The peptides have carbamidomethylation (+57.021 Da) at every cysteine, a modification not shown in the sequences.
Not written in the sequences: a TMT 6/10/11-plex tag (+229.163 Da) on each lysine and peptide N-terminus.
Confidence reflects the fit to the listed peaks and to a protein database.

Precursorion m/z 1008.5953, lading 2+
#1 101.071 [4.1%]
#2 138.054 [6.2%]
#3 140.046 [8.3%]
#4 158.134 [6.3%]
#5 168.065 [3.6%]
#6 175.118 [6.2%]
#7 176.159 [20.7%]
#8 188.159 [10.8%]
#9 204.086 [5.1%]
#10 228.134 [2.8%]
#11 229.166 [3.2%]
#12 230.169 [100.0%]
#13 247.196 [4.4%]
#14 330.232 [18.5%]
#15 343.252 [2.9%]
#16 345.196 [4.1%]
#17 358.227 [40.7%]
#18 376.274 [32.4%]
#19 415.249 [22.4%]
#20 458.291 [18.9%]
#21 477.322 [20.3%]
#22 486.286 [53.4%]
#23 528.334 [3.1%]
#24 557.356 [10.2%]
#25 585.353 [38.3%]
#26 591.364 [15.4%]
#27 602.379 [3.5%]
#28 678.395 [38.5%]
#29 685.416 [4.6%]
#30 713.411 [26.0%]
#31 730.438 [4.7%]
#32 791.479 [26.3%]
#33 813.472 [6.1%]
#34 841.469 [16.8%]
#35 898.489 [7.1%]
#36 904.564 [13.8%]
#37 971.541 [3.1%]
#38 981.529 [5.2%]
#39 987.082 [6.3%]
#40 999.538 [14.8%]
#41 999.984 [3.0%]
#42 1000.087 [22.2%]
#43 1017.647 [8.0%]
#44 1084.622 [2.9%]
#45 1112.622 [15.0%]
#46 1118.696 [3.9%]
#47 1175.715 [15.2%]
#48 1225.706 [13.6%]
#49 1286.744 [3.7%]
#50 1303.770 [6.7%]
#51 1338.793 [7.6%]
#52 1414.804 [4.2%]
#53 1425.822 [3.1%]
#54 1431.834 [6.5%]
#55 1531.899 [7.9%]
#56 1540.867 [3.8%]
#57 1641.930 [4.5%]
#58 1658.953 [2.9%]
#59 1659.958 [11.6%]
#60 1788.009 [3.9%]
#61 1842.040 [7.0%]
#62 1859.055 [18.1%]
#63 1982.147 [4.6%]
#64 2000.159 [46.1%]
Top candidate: QGAVQQGTLLLSNTK
Assignment confidence: high, 99%
Modifications: only the fixed ones; Calculated monoisotopic mass: 2015.1781 Da; Intensity explained: 76%; Backbone bonds with an ion: 14 of 14; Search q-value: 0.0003; Taxon: Nematostella vectensis; Residues whose order the peaks leave open: none
Explained peaks:
| m/z | ion |
|---|---|
| 101.071 | immonium Q |
| 228.134 | internal-VQ |
| 230.169 | intact tag |
| 330.232 | a(1) |
| 358.227 | b(1) |
| 376.274 | y(1) |
| 415.249 | b(2) |
| 458.291 | a(3) |
| 477.322 | y(2) |
| 486.286 | b(3) |
| 557.356 | a(4) |
| 585.353 | b(4) |
| 591.364 | y(3) |
| 678.395 | y(4) |
| 685.416 | a(5) |
| 713.411 | b(5) |
| 791.479 | y(5) |
| 813.472 | a(6) |
| 841.469 | b(6) |
| 898.489 | b(7) |
| 904.564 | y(6) |
| 971.541 | a(8) |
| 981.529 | b(8)-H2O |
| 999.538 | b(8) |
| 1000.087 | p-NH3++ |
| 1017.647 | y(7) |
| 1084.622 | a(9) |
| 1112.622 | b(9) |
| 1118.696 | y(8) |
| 1175.715 | y(9) |
| 1225.706 | b(10) |
| 1286.744 | y(10)-NH3 |
| 1303.770 | y(10) |
| 1338.793 | b(11) |
| 1414.804 | y(11)-NH3 |
| 1425.822 | b(12) |
| 1431.834 | y(11) |
| 1641.930 | y(14)-NH3 |
| 1658.953 | y(14) |

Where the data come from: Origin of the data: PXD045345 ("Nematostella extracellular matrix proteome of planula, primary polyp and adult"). In terms of species, the sample is from Nematostella vectensis. Conditions of this sample: material: decellularized mesoglea (extracellular matrix). Cleavage enzyme: trypsin. The mass spectrometer was Q Exactive.